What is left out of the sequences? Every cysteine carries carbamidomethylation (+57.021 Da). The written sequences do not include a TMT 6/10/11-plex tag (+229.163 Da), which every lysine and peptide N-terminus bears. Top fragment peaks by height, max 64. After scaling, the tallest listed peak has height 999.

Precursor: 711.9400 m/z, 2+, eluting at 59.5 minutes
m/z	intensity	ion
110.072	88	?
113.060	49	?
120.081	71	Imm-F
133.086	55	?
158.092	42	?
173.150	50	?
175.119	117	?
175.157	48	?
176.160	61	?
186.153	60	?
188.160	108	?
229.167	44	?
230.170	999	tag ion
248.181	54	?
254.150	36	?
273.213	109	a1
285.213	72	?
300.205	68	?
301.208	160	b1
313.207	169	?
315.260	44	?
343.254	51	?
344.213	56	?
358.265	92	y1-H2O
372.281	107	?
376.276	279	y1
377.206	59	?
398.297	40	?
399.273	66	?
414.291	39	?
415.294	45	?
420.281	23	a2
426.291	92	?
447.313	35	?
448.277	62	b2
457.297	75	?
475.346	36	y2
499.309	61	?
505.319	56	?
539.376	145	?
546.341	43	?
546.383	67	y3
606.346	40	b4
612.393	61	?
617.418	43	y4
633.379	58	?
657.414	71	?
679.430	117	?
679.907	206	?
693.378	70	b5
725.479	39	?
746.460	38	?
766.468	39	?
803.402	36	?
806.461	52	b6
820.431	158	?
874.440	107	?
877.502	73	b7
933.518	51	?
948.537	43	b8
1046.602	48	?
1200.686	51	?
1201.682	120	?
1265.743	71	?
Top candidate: AFASSLAAVK, probability 99%
Formula: C60[13C]8H113N13[15N]2O17 | Cleavages seen: 8 of 9 | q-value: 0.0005 | Protein match: Myosin XVIIIb (Myo18b, E9PV66) | Stretches of unproven order: A3-S4

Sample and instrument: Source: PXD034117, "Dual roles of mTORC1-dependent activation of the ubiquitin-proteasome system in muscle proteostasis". Derived from Mus musculus. Experimental condition: material: skeletal muscle. The sample was digested using trypsin. Acquired on Q Exactive HF.